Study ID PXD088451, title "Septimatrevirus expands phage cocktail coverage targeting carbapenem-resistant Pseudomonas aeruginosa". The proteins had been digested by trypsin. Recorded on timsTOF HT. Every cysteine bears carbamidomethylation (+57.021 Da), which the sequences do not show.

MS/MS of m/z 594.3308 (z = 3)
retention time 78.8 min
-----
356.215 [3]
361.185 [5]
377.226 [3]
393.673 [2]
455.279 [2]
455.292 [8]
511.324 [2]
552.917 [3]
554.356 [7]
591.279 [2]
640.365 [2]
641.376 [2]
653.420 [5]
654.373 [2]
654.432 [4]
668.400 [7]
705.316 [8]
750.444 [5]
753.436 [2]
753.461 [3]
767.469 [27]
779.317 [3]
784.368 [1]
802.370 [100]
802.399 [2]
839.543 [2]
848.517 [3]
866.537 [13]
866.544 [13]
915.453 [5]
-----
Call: ILEVVVNVIPNTEGER, 0.99
Elemental formula: C78H133N21O26; Precursor mass error: -1.4 ppm; Cleavages seen: 10 of 15; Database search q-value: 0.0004; Source protein: Tail fiber protein (A0A6M4B9N9); Position in protein: 61-76; Neutral mass: 1779.971 Da; Peptide ends: one end was not made by the enzyme; Residues whose order the peaks leave open: I1-E3, T12-E13, G14-R16
Interpreted peaks:
  356.22 b3
  361.19 y3
  455.29 b4
  554.36 b5
  591.28 y5
  653.42 b6
  705.32 y6
  750.44 b7-NH3
  767.47 b7
  784.37 y7-H2O
  802.37 y7
  848.52 b8-H2O
  866.54 b8
  915.45 y8